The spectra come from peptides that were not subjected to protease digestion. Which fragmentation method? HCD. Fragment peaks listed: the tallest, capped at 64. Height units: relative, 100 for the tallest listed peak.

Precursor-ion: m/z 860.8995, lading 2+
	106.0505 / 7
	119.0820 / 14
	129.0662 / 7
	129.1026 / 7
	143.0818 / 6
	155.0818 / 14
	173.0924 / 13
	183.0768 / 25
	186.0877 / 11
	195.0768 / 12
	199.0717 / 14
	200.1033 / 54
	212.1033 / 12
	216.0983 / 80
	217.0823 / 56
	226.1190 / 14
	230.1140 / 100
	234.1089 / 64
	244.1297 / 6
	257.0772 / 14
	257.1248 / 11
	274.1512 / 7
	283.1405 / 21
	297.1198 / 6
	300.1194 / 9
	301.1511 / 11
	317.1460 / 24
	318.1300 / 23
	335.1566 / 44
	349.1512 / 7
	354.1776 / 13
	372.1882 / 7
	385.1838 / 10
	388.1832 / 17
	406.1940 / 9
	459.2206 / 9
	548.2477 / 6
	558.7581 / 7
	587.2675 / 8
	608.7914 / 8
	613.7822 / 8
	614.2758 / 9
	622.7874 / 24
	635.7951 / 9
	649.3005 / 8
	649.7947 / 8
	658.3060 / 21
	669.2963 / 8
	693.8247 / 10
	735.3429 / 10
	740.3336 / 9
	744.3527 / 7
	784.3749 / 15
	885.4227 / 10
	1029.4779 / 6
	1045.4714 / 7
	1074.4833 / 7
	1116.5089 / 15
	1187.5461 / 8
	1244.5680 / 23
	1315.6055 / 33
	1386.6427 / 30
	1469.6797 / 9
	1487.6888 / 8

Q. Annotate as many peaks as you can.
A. 106.0505 (y1 +S), 234.1089 (y2 +Q), 335.1566 (y3 +T), 406.1940 (y4 +A), 1074.4833 (y12), 200.1033 (b2 +AQ), 257.1248 (b3 +G), 385.1838 (b4 +Q), 548.2477 (b5 +Y), 784.3749 (b7 +VH), 885.4227 (b8 +T), 1029.4779 (b10 +GS), 1116.5089 (b11 +S), 558.7581 (b11^2), 587.2675 (b12^2 +G), 1244.5680 (b13 +A), 622.7874 (b13^2), 1315.6055 (b14 +A), 658.3060 (b14^2), 1386.6427 (b15 +A), 693.8247 (b15^2), 1487.6888 (b16 +T), 744.3527 (b16^2), 216.0983 (y2-H2O), 217.0823 (y2-NH3), 317.1460 (y3-H2O), 318.1300 (y3-NH3), 388.1832 (y4-H2O), 459.2206 (y5-H2O), 183.0768 (b2-NH3), 613.7822 (b13-H2O^2), 614.2758 (b13-NH3^2), 649.3005 (b14-H2O^2), 649.7947 (b14-NH3^2), 1469.6797 (b16-H2O), 735.3429 (b16-H2O^2), 129.0662 (internal GA), 143.0818 (internal AA), 155.0818 (internal AT-H2O), 173.0924 (internal AT), 186.0877 (internal QG), 212.1033 (internal TQ-H2O), 226.1190 (internal AAT-H2O), 230.1140 (internal TQ), 244.1297 (internal AAT), 283.1405 (internal ATQ-H2O), 301.1511 (internal ATQ), 349.1512 (internal GQY), 372.1882 (internal AATQ)

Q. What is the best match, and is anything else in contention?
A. AQGQYVHTGSSGAAATQS
Est. probability: 0.99

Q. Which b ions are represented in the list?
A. b2, b3, b4, b5, b7, b8, b10, b11, b12, b13, b14, b15 and b16.

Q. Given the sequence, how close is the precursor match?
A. Against the calculated m/z of 860.8979, the error is +1.9 ppm.